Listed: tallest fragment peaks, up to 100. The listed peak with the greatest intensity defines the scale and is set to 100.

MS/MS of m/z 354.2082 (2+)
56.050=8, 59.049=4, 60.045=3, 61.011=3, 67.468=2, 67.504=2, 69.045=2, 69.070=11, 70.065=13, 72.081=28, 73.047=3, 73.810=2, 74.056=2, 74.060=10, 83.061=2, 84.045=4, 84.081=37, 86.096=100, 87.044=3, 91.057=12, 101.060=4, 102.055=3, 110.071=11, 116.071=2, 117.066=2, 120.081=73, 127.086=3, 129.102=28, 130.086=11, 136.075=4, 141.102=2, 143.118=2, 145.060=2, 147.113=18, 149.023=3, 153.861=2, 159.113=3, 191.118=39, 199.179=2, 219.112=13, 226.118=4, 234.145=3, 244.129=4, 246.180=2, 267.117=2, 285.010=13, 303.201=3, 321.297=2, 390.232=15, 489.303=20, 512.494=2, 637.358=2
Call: AFVSGVK
Certainty: 98%
PTMs: none
Theoretical neutral mass: 706.4014 Da
Backbone bonds with an ion: 5 of 6
Ions assigned: 147.113 -> y1, 246.180 -> y2, 303.201 -> y3, 390.232 -> y4, 489.303 -> y5, 219.112 -> b2, 129.102 -> y1-H2O, 130.086 -> y1-NH3, 191.118 -> a2, 117.066 -> internal SG-CO, 145.060 -> internal SG, 226.118 -> internal VSG-H2O, 244.129 -> internal VSG, 60.045 -> imm. S, 72.081 -> imm. V, 84.081 -> imm. K-NH3, 120.081 -> imm. F

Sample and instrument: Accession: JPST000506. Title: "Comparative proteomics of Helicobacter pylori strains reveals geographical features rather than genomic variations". Recorded for this sample: organism: Helicobacter pylori. Digestion of the proteins employed trypsin.